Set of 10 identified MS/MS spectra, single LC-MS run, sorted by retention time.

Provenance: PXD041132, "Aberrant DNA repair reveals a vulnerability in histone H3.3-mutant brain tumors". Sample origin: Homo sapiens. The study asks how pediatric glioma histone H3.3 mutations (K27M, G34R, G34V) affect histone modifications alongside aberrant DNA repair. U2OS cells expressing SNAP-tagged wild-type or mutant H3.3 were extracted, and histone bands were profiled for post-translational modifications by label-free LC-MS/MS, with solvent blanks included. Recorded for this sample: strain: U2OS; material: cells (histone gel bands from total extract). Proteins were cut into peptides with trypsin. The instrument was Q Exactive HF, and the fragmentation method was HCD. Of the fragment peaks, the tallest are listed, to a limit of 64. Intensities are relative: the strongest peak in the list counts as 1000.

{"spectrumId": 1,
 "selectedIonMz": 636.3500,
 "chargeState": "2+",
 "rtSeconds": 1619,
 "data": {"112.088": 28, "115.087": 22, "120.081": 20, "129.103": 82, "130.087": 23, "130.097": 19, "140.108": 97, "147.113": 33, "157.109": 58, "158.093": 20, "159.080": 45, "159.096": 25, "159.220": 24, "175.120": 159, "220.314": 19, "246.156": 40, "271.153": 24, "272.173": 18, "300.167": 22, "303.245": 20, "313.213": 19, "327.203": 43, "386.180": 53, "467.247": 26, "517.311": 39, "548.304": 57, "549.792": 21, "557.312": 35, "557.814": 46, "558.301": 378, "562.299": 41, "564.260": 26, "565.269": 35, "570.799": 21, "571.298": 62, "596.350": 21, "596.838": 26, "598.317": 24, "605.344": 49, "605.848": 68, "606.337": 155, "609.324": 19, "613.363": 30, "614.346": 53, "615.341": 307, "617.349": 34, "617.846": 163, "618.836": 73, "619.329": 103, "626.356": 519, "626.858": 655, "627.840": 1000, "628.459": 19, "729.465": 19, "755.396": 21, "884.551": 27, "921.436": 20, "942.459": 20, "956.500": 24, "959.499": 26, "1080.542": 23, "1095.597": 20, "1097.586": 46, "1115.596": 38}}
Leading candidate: RRQGQELSAAR (confidence 99%)
Error: +0.0 ppm
Peaks accounted for: immonium R-NH3 = 112.088 | y1-H2O = 157.109 | y1-NH3 = 158.093 | y1 = 175.120 | y2 = 246.156 | y3-NH3 = 300.167 | b2 = 313.213 | y5 = 517.311 | y10-NH3^2 = 549.792 | y10^2 = 558.301 | b5-NH3 = 609.324 | b5 = 626.356 | p-NH3^2 = 627.840 | b6 = 755.396 | y9-NH3 = 942.459 | y9 = 959.499 | b10 = 1097.586 | y10 = 1115.596

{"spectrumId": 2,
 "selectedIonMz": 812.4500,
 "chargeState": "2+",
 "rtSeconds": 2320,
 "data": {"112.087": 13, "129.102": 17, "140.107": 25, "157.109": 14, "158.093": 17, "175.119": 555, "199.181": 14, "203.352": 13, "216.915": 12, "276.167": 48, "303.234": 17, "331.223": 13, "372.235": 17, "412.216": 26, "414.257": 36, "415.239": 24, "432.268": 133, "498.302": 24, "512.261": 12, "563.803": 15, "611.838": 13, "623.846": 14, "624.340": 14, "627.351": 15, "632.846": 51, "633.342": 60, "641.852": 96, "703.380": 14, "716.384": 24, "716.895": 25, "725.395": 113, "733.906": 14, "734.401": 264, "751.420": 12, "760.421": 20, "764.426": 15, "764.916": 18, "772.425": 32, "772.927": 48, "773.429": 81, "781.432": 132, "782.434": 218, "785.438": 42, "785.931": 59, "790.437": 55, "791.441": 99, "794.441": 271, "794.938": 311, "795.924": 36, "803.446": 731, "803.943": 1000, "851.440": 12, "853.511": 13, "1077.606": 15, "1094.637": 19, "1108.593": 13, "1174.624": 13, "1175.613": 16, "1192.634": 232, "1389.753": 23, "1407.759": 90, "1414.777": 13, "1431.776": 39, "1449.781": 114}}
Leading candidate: LIDREIISHDTRR (confidence 99%)
Error: +0.1 ppm
Peaks accounted for: immonium R-NH3 = 112.087 | y1-H2O = 157.109 | y1-NH3 = 158.093 | y1 = 175.119 | a2 = 199.181 | y2 = 331.223 | y3-H2O = 414.257 | y3-NH3 = 415.239 | y3 = 432.268 | b4 = 498.302 | y9^2 = 563.803 | b5 = 627.351 | y10-H2O^2 = 632.846 | y10-NH3^2 = 633.342 | y10^2 = 641.852 | b12-H2O^2 = 716.384 | b12^2 = 725.395 | p-H2O^2 = 803.446 | p-NH3^2 = 803.943 | b7 = 853.511 | b9 = 1077.606 | y9-H2O = 1108.593 | b10-H2O = 1174.624 | b10-NH3 = 1175.613 | b10 = 1192.634 | b12-H2O = 1431.776 | b12 = 1449.781

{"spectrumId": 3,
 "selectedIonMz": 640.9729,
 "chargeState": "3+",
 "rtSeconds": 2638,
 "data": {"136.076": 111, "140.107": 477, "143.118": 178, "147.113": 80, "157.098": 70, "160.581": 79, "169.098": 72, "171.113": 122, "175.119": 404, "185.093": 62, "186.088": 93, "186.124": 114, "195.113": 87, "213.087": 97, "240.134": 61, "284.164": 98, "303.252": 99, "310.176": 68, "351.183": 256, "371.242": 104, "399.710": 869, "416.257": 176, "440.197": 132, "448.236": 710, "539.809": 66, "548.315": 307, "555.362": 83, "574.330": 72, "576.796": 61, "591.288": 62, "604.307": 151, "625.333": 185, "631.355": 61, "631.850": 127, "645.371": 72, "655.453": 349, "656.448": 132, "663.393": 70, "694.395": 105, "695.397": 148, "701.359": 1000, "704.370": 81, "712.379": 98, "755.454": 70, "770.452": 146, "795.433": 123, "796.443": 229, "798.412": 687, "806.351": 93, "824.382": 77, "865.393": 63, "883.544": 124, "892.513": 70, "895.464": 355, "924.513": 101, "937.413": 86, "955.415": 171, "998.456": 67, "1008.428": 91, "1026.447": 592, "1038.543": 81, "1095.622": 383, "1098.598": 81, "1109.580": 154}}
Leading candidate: GTGSHPWTMAPPPGSTPSR (confidence 90%)
Error: +1.1 ppm
Peaks accounted for: internal PS-CO = 157.098 | internal AP = 169.098 | y1 = 175.119 | internal PS = 185.093 | internal PP = 195.113 | y7^2 = 351.183 | y8^2 = 399.710 | y9^2 = 448.236 | y12-NH3^2 = 591.288 | y6 = 604.307 | y7 = 701.359 | y8 = 798.412 | y9 = 895.464 | b9 = 955.415 | a10 = 998.456 | b10 = 1026.447

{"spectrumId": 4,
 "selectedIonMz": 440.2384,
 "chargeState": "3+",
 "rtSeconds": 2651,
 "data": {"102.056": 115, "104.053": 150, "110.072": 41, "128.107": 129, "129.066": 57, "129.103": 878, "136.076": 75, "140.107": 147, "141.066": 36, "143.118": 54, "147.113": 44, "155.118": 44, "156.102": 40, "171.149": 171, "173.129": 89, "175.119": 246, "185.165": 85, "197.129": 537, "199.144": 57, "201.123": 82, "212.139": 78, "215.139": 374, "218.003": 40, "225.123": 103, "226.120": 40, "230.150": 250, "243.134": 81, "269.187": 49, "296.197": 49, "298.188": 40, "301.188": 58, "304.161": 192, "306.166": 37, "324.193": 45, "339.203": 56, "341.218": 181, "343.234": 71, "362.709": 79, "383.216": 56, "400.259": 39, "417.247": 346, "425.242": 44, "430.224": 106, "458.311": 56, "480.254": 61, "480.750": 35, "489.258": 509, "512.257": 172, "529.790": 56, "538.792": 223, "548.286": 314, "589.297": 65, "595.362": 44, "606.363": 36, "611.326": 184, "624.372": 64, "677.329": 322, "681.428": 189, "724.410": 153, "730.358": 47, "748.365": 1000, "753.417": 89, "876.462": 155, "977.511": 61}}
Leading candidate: ELVTKAEMLER (confidence 99%)
Error: -2.2 ppm
Peaks accounted for: a1 = 102.056 | immonium M = 104.053 | internal VT-CO = 173.129 | y1 = 175.119 | internal VT = 201.123 | internal TK-H2O = 212.139 | a2 = 215.139 | b2-H2O = 225.123 | internal TK = 230.150 | b2 = 243.134 | internal TKA = 301.188 | y2 = 304.161 | b3-H2O = 324.193 | y3 = 417.247 | b4-H2O = 425.242 | y7-NH3^2 = 430.224 | y8-H2O^2 = 480.254 | y8^2 = 489.258 | y9-H2O^2 = 529.790 | y9^2 = 538.792 | y4 = 548.286 | b6-H2O = 624.372 | y5 = 677.329 | y6-H2O = 730.358 | y6 = 748.365 | b7-H2O = 753.417 | y7 = 876.462 | y8 = 977.511

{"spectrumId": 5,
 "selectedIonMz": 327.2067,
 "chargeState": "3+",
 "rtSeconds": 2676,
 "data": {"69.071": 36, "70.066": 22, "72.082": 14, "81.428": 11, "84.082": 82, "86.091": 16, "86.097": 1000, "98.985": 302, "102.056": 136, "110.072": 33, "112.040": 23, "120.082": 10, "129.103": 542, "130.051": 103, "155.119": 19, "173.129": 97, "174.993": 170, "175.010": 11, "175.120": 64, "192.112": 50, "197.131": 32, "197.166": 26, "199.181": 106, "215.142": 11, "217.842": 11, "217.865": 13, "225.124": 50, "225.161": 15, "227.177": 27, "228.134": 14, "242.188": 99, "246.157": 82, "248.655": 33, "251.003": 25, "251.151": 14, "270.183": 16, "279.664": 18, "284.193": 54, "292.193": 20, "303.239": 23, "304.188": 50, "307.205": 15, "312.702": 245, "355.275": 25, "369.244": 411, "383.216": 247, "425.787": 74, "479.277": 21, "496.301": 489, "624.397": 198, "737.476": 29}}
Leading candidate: [Acetyl]-SILKIHAR (confidence 99%)
Error: +0.8 ppm
Peaks accounted for: immonium K-NH3 = 84.082 | immonium L/I = 86.097 | a1 = 102.056 | immonium H = 110.072 | b1 = 130.051 | y1 = 175.120 | y3^2 = 192.112 | internal IL-CO = 199.181 | a2 = 215.142 | b2-H2O = 225.124 | internal IL = 227.177 | internal LK = 242.188 | y2 = 246.157 | y4^2 = 248.655 | internal IH = 251.151 | y7^3 = 284.193 | y5-NH3^2 = 304.188 | y5^2 = 312.702 | internal ILK = 355.275 | y6^2 = 369.244 | y3 = 383.216 | y7^2 = 425.787 | y4-NH3 = 479.277 | y4 = 496.301 | y5 = 624.397 | y6 = 737.476

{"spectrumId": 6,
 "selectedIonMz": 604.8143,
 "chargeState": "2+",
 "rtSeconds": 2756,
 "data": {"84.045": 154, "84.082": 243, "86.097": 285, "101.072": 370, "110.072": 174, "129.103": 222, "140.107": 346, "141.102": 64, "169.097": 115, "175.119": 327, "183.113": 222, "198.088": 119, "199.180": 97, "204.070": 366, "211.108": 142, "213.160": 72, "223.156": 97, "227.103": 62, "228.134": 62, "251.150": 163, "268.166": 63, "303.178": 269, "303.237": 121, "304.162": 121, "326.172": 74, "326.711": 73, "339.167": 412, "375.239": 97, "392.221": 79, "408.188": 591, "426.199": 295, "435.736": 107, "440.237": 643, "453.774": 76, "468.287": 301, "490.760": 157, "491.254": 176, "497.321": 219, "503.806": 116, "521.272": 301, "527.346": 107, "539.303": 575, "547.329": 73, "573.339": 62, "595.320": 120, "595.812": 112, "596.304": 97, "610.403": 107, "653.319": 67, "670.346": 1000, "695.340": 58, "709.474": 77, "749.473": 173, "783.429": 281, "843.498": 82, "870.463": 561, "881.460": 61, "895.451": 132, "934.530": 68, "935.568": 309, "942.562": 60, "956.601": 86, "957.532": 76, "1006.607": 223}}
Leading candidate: [Gln->pyro-Glu]-QVQSLMVHQR (confidence 99%)
Error: +0.7 ppm
Peaks accounted for: a1 = 84.045 | immonium L/I = 86.097 | immonium Q = 101.072 | immonium H = 110.072 | y1 = 175.119 | a2 = 183.113 | b2 = 211.108 | internal VQ = 228.134 | y2 = 303.178 | b3 = 339.167 | y6^2 = 392.221 | b4-H2O = 408.188 | b4 = 426.199 | y7^2 = 435.736 | y3 = 440.237 | y8-H2O^2 = 490.760 | y8-NH3^2 = 491.254 | b5-H2O = 521.272 | y4 = 539.303 | p-H2O^2 = 595.812 | p-NH3^2 = 596.304 | y5-NH3 = 653.319 | y5 = 670.346 | y6 = 783.429 | y7 = 870.463

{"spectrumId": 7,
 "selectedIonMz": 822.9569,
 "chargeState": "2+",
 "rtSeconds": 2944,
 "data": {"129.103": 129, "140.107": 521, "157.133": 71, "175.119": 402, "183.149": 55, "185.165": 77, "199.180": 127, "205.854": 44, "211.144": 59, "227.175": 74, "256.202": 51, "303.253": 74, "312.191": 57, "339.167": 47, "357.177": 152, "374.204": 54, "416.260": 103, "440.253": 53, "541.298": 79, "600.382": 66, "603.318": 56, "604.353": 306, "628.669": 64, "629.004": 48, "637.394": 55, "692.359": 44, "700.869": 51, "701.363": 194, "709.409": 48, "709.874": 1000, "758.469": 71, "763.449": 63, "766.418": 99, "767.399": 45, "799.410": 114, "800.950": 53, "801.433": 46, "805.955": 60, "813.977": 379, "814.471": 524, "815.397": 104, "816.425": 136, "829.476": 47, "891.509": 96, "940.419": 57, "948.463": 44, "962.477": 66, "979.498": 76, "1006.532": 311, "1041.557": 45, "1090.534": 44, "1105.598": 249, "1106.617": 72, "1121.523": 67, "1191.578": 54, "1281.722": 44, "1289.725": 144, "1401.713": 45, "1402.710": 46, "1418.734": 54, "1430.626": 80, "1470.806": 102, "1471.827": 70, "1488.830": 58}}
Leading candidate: LLPLTQYPDSSVRR (confidence 90%)
Error: -0.2 ppm
Peaks accounted for: y1 = 175.119 | a2 = 199.180 | b2 = 227.175 | internal PLT = 312.191 | internal PLTQ = 440.253 | y5 = 604.353 | y12-H2O^2 = 700.869 | y6-H2O = 701.363 | y12^2 = 709.874 | y13^2 = 766.418 | y7-NH3 = 799.410 | y7 = 816.425 | b7 = 829.476 | y8-NH3 = 962.477 | y8 = 979.498 | b9 = 1041.557 | y9-NH3 = 1090.534 | y10-NH3 = 1191.578 | y12-NH3 = 1401.713 | y12-NH3 M+1 = 1402.710 | y12 = 1418.734 | b13 = 1470.806

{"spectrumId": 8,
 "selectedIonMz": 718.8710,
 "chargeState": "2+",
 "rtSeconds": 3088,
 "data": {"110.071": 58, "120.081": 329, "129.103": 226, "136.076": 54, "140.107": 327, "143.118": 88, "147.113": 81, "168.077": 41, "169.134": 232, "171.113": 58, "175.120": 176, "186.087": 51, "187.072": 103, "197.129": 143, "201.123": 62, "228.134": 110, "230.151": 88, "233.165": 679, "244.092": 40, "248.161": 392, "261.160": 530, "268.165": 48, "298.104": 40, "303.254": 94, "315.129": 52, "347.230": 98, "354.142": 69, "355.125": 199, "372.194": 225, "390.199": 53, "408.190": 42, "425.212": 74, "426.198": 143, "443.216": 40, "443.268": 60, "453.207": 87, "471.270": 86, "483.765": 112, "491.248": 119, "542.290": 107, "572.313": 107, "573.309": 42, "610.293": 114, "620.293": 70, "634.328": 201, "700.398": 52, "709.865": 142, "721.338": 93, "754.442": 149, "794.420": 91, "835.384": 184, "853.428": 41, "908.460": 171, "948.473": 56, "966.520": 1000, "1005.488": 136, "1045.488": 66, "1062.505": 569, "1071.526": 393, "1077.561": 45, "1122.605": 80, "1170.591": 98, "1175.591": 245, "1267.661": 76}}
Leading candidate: QGEGVPDLVHVMR (confidence 90%)
Error: +2.3 ppm
Peaks accounted for: immonium H = 110.071 | b2-H2O = 168.077 | y1 = 175.120 | b2 = 186.087 | internal GEG = 244.092 | b3-NH3 = 298.104 | b3 = 315.129 | b4-H2O = 354.142 | b4-NH3 = 355.125 | b5-H2O = 453.207 | y8^2 = 483.765 | y4 = 542.290 | p-H2O^2 = 709.865 | y6 = 754.442 | y8 = 966.520 | y10 = 1122.605

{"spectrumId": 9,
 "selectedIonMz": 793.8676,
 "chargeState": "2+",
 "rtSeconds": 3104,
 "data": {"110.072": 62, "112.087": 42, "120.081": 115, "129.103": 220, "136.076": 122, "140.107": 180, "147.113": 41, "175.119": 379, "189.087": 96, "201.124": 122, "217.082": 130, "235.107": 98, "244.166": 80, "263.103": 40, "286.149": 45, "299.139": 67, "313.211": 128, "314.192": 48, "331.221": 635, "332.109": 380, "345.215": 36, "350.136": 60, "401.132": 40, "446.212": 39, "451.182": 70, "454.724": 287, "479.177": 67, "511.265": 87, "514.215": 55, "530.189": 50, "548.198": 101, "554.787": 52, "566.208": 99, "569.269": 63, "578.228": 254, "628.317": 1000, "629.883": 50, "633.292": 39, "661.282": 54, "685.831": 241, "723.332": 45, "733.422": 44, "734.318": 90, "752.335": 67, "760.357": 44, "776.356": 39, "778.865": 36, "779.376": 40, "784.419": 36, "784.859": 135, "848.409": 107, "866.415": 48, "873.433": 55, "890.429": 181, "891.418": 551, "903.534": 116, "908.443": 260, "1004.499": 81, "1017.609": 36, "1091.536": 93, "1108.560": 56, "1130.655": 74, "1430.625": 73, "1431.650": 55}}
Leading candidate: SEDFSLPAYMDRR (confidence 99%)
Error: +0.7 ppm
Peaks accounted for: immonium R-NH3 = 112.087 | immonium F = 120.081 | immonium Y = 136.076 | y1 = 175.119 | a2 = 189.087 | internal SL = 201.124 | b2 = 217.082 | internal FS = 235.107 | internal DF = 263.103 | y2-H2O = 313.211 | y2-NH3 = 314.192 | y2 = 331.221 | b3 = 332.109 | internal DFS = 350.136 | y7-NH3^2 = 446.212 | a4 = 451.182 | y7^2 = 454.724 | b4 = 479.177 | y8^2 = 511.265 | b5-H2O = 548.198 | y9^2 = 554.787 | b5 = 566.208 | internal PAYMD = 578.228 | y10^2 = 628.317 | b6-H2O = 661.282 | y11^2 = 685.831 | y5-NH3 = 723.332 | p-H2O^2 = 784.859 | y7-H2O = 890.429 | y7-NH3 = 891.418 | y7 = 908.443 | y8-NH3 = 1004.499 | y9-NH3 = 1091.536 | y9 = 1108.560

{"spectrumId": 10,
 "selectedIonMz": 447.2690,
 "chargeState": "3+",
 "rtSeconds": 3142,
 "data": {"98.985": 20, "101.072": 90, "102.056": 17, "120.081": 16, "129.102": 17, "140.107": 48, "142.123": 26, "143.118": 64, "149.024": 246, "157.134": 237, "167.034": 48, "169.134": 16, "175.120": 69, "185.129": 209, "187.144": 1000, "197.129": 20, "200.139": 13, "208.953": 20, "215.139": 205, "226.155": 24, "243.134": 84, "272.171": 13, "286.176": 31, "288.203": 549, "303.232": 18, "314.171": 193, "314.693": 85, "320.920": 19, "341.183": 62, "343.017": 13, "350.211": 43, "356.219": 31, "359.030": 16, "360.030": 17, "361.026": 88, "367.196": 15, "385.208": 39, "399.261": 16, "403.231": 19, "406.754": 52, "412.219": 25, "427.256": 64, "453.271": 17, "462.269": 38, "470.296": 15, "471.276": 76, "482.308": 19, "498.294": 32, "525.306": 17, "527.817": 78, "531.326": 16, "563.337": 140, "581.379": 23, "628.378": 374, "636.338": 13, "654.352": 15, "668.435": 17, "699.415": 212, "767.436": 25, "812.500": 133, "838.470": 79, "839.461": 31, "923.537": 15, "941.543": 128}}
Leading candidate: TLALELAPKDIR (confidence 99%)
Error: -1.4 ppm
Peaks accounted for: immonium E = 102.056 | internal LA-CO = 157.134 | y1 = 175.120 | internal LA = 185.129 | a2 = 187.144 | b2-H2O = 197.129 | b2 = 215.139 | internal PK = 226.155 | internal LE = 243.134 | b3 = 286.176 | y2 = 288.203 | internal ALE = 314.171 | y5^2 = 314.693 | internal PKD = 341.183 | y6^2 = 350.211 | internal LEL = 356.219 | b4 = 399.261 | y3 = 403.231 | y7^2 = 406.754 | internal APKD = 412.219 | internal LALE = 427.256 | y8-H2O^2 = 462.269 | y8^2 = 471.276 | y9^2 = 527.817 | y4 = 531.326 | y10^2 = 563.337 | y5 = 628.378 | y6 = 699.415 | y7 = 812.500 | y8-H2O = 923.537 | y8 = 941.543